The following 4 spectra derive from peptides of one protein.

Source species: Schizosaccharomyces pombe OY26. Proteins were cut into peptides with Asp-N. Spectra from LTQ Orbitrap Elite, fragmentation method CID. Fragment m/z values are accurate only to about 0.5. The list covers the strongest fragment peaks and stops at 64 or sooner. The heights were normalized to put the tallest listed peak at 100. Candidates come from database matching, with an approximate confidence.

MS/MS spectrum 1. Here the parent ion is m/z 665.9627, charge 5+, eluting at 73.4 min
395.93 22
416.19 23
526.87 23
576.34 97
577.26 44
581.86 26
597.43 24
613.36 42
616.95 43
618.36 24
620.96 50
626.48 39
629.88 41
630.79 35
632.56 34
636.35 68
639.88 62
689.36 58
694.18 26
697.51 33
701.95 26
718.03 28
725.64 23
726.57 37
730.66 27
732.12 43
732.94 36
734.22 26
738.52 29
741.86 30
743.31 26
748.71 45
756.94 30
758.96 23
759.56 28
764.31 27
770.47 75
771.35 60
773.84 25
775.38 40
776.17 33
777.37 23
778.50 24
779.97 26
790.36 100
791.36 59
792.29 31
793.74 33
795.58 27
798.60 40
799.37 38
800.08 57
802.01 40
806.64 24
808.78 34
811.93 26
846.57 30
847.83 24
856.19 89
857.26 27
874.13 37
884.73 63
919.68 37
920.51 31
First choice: DIPAVNRRTSIIC(cam)TIGPKSNNVETLC(cam)KLR
P(correct): 99%
Annotation: y3 at 416.19; y4 at 576.34; y5 at 689.36; y6 at 790.36; y6++ at 395.93; y7 at 919.68; y13++ at 779.97; y14++ at 808.78; y18+++ at 701.95; b15++ at 856.19; b16++ at 884.73; y4 isotope at 577.26; y6 isotope at 791.36

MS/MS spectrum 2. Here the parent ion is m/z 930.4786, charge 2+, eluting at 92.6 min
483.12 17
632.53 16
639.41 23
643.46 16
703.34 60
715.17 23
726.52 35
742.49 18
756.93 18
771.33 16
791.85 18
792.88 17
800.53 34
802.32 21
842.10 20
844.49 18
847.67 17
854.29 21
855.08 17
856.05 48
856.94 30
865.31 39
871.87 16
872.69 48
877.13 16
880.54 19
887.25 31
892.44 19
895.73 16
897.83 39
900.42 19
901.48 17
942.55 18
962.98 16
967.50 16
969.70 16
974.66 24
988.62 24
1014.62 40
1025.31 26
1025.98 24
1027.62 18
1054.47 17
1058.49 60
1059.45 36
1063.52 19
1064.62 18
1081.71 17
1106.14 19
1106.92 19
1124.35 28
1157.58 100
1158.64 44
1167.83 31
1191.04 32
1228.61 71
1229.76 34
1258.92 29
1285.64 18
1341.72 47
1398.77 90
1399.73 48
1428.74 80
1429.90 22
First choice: SSSAVSPKQWVAGLNSEL
P(correct): 99%
Annotation: y7 at 703.34; y8 at 802.32; y9 at 988.62; y12 at 1341.72; y13 at 1428.74; y17++ at 887.25; b10 at 1058.49; b11 at 1157.58; b12 at 1228.61; b13 at 1285.64; b13++ at 643.46; b14 at 1398.77; b15++ at 756.93; a9 at 844.49; b10 isotope at 1059.45; b11 isotope at 1158.64; b12 isotope at 1229.76; b14 isotope at 1399.73; y13 isotope at 1429.90

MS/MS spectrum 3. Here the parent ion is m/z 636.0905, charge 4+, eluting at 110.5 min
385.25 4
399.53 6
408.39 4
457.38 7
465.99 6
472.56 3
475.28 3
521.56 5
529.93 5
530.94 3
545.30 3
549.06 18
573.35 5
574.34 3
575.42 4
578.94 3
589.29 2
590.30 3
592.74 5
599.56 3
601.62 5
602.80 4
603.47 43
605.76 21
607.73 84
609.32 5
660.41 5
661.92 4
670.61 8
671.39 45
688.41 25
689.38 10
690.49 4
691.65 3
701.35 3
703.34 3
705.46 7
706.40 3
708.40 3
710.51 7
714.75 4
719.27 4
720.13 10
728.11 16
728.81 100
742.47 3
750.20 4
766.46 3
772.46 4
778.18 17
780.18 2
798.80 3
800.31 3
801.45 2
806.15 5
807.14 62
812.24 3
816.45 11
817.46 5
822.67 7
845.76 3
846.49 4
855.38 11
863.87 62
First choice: DLRFGVKNGVDMIFASFIRRAE
P(correct): 99%
Annotation: y9++ at 549.06; y10++ at 605.76; y12++ at 728.81; y13++ at 778.18; y15++ at 863.87; b3 at 385.25; b5 at 589.29; b6 at 688.41; b7 at 816.45; b6 isotope at 689.38; b7 isotope at 817.46

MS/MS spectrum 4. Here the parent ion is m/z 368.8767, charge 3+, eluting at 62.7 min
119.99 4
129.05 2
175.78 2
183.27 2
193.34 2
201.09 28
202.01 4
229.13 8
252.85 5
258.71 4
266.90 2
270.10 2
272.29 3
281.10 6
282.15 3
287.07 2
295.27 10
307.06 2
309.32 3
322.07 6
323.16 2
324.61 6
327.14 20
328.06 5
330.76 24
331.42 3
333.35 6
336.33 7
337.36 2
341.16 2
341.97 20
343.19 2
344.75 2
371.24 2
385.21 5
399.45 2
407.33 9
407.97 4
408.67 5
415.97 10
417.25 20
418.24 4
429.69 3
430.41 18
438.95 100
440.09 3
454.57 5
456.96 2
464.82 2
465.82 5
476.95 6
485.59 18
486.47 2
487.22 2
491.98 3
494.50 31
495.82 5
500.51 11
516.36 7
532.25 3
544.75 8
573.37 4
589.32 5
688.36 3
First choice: DLRFGVKNGV
P(correct): 99%
Annotation: y4 at 417.25; y5 at 516.36; y5++ at 258.71; y6 at 573.37; y8++ at 438.95; y9+++ at 330.76; b2 at 229.13; b3 at 385.21; b4 at 532.25; b5 at 589.32; b5++ at 295.27; b6 at 688.36; b6++ at 344.75; b8++ at 465.82; b9++ at 494.50; y8-NH3++ at 430.41; a2 at 201.09; y4 isotope at 418.24

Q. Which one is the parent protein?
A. Pyruvate kinase (pyk1, Q10208).

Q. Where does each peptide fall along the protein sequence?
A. SSSAVSPKQWVAGLNSEL (2-19), DIPAVNRRTSIICTIGPKSNNVETLCKLR (20-48), DLRFGVKNGV (205-214), DLRFGVKNGVDMIFASFIRRAE (205-226).

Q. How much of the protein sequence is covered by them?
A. Coverage: 69 of 509 residues, 14%.